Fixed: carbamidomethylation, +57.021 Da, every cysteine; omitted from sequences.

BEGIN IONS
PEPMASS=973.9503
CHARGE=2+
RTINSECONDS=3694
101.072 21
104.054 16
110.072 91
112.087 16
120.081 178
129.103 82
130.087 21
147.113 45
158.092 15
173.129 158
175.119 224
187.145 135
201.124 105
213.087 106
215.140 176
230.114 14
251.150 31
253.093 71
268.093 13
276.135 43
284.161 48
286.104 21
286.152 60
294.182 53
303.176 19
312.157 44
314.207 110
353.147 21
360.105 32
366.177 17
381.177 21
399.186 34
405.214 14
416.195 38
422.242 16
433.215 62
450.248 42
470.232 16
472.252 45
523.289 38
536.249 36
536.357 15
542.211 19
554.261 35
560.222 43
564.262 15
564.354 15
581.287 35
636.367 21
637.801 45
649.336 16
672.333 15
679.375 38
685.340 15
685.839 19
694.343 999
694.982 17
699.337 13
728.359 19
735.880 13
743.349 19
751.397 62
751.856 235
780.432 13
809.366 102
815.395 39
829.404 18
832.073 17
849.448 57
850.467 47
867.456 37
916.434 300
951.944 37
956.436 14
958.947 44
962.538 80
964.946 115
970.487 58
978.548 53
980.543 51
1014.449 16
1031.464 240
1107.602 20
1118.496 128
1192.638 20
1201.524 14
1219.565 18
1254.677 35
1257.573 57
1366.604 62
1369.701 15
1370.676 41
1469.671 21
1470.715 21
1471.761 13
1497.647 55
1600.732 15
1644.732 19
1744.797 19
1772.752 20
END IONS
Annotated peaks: {"Q immonium": 101.072, "M immonium": 104.054, "R-NH3 immonium": 112.087, "F immonium": 120.081, "y1-NH3": 158.092, "a2": 173.129, "y1": 175.119, "b2": 201.124, "internal FQ": 276.135, "y2-NH3": 286.152, "y2": 303.176, "b3-H2O": 312.157, "internal EDD": 360.105, "y3-NH3": 433.215, "y3": 450.248, "internal DIRS": 472.252, "b5-H2O": 542.211, "b5": 560.222, "y4-NH3": 564.262, "y4": 581.287, "y10++": 637.801, "y11-H2O++": 685.340, "y11-NH3++": 685.839, "y11++": 694.343, "y5": 728.359, "y12-NH3++": 743.349, "y12++": 751.856, "y13++": 809.366, "y6": 815.395, "b7": 829.404, "b8": 916.434, "parent-H2O++": 964.946, "b9-NH3": 1014.449, "b9": 1031.464, "y9": 1118.496, "b11-H2O": 1201.524, "b11": 1219.565, "y10-NH3": 1257.573, "b12": 1366.604, "y11-NH3": 1370.676, "b13": 1497.647, "y13-NH3": 1600.732, "b14": 1644.732, "a15": 1744.797, "b15": 1772.752}
Plausible peptides:
  SLEDDIRSDTSFMFQR (secure, 99%)
Elemental formula: C82H127N23O30S
Calculated mass: 1945.8840 Da
Precursor error: +1.1 ppm
Explained intensity: 64%
Cleavages seen: 14 of 15
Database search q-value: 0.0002
Probably mixed in: TIVLHDTSLPDVSATDFEKVDLTQFK [z=3] - y1 147.113, b2 215.140, y2 294.182, b3 314.207, y3 422.242, y4 523.289, b5 564.354, b6 679.375, y6 751.397, y7 850.467, b8 867.456, b9 980.543, y9 1107.602, y10 1254.677, y11 1369.701

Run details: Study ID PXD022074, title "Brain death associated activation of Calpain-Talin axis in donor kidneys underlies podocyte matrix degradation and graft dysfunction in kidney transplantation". The sample was sourced from Homo sapiens. The sample: run type: fraction series; material: kidney cortex biopsy, pooled; fraction: gel slice 17. The proteins were cleaved with trypsin. Data acquired on Q Exactive HF.